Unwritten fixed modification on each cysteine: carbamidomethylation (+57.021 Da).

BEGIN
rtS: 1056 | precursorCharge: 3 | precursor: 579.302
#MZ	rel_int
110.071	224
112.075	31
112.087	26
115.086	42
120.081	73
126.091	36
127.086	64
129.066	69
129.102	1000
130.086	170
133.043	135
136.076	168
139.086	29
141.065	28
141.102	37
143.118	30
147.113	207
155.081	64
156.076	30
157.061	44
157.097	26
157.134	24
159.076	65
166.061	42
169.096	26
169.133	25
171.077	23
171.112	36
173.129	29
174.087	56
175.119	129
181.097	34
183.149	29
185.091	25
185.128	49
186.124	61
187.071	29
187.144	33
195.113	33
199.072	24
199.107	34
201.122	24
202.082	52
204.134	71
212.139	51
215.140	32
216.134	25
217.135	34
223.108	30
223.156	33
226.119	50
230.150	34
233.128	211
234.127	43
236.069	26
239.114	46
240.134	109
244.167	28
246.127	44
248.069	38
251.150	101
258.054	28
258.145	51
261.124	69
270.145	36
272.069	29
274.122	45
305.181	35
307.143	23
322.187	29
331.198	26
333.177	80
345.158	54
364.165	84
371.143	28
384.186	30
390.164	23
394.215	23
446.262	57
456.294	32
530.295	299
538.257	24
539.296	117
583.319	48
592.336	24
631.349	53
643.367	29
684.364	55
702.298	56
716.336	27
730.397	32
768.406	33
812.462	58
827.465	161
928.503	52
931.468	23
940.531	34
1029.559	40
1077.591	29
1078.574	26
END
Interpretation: NSCLALHQKTHIGEK (0.99)
Modifications: only the fixed ones; Intensity explained: 44%
Fragment assignments: 147.113 = y1 +K; 333.177 = y3 +GE; 446.262 = y4 +I; 583.319 = y5 +H; 684.364 = y6 +T; 812.462 = y7 +K; 940.531 = y8 +Q; 1077.591 = y9 +H; 539.296 = y9(2+); 631.349 = y11(2+) +AL; 202.082 = b2 +NS; 129.102 = y1-18; 130.086 = y1-17; 258.145 = y2-18; 530.295 = y9-18(2+); 174.087 = a2; 322.187 = internal-ALH; 345.158 = internal-CLA; 110.071 = H immonium; 133.043 = C(cam) immonium

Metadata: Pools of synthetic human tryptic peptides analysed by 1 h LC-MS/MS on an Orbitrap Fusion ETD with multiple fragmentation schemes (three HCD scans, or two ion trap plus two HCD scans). The sample: run type: standard. The fragmentation method was HCD. Material: synthetic peptides.